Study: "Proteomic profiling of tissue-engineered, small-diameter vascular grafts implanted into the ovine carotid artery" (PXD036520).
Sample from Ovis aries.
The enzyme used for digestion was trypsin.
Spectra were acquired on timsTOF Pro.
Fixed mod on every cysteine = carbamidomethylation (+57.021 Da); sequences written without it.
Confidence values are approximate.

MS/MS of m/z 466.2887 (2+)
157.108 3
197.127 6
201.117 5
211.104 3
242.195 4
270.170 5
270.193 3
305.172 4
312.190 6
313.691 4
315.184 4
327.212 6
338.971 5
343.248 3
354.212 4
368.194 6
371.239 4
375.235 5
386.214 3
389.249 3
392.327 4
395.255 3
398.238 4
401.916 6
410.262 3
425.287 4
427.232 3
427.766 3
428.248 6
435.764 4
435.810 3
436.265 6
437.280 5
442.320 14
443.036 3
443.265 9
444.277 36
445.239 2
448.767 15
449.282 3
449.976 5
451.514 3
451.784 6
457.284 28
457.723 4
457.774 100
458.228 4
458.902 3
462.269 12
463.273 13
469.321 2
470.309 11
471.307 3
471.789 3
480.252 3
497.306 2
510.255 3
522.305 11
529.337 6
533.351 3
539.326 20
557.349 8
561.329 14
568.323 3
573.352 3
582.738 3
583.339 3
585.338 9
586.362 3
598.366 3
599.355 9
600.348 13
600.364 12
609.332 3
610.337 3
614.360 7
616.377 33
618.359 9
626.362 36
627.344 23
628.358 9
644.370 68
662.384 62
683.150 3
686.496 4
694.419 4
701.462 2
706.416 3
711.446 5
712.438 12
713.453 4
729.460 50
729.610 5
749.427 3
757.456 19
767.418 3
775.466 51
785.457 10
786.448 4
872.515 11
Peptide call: RLSLSLSR - 90%
Modified residues: none; Calculated monoisotopic mass: 930.5611 Da; Measured neutral mass: 930.563 Da; Order taken from the database: S3-L4, L6-S7
Assigned peaks:
y(3): 375.24
y(4): 462.27
y(6): 662.38
y(7): 775.47
b(2): 270.19
b(4): 470.31
b(7): 757.46
y(1)-H2O: 157.11
y(4)-NH3: 445.24
y(6)-H2O: 644.37
b(5)-H2O: 539.33
b(5)-H2O++: 270.17
a(2): 242.20
a(7): 729.46
parent-H2O++: 457.28
parent-NH3++: 457.77